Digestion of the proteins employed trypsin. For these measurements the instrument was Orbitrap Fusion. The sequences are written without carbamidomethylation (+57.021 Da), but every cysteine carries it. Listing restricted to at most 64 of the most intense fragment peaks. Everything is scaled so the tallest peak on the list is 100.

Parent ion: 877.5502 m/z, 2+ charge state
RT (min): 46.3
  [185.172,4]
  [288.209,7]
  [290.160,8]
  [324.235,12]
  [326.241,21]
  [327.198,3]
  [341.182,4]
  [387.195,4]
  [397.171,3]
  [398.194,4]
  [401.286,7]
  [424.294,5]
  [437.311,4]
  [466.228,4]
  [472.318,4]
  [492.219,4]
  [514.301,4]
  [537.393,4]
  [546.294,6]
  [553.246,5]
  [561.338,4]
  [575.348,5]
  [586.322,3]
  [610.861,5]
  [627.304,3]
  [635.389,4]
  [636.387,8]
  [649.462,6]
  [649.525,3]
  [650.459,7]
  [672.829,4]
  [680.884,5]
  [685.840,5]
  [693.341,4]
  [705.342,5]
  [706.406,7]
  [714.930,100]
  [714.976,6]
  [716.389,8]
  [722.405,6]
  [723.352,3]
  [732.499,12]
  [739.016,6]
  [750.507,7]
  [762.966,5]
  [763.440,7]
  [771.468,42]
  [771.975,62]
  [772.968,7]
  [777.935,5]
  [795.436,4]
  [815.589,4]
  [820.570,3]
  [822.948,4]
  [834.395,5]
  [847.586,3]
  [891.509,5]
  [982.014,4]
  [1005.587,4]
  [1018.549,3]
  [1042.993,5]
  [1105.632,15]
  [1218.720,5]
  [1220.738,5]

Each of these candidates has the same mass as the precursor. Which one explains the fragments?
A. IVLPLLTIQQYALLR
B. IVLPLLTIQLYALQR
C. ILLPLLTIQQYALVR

Answer: A

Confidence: 0.99
Identified fragments: 714.930 [y12++], 771.975 [y13++ M+1], 771.468 [y13++], 326.241 [b3], 1105.632 [y9], 732.499 [b7-H2O], 401.286 [y3], 763.440 [y6], 706.406 [y12-NH3++], 750.507 [b7], 649.462 [b6], 1218.720 [y10], 762.966 [y13-NH3++], 891.509 [y7], 472.318 [y4], 437.311 [int(LPLL)], 635.389 [y5]